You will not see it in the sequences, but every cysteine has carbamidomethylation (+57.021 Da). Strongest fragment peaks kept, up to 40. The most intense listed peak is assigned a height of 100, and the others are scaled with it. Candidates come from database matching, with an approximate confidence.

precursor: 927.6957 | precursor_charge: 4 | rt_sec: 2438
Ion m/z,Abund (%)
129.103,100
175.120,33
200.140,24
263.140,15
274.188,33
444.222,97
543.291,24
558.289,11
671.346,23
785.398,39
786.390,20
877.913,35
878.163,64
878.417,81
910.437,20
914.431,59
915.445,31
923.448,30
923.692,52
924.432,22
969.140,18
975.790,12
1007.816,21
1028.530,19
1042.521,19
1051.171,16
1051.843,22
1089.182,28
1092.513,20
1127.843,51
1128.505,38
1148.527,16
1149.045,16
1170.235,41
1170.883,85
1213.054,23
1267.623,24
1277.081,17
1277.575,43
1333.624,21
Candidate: AKKDDMDEEISIYDGRWEIEELKENQVPGDR
Conf.: 90%
Elemental formula: C158H247N43O58S
Intensity explained: 54%
Backbone bonds with an ion: 11 of 30
Neutral mass: 3706.754 Da
Peak annotations:
y1: 175.120
b2: 200.140
y5-H2O++: 263.140
y4: 444.222
y5: 543.291
b5: 558.289
y6: 671.346
y7: 785.398
y29++++: 877.913
y29++++ M+1: 878.163
y29++++ M+2: 878.417
y8: 914.431
precursor-NH3++++: 923.448
precursor-NH3++++ M+1: 923.692
y9: 1042.521
y27+++: 1089.182
y11-NH3: 1267.623
b21++: 1277.081
b21++ M+1: 1277.575
b22++: 1333.624

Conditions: The sample was obtained from Homo sapiens. Cleavage enzyme: trypsin. Which fragmentation method? HCD.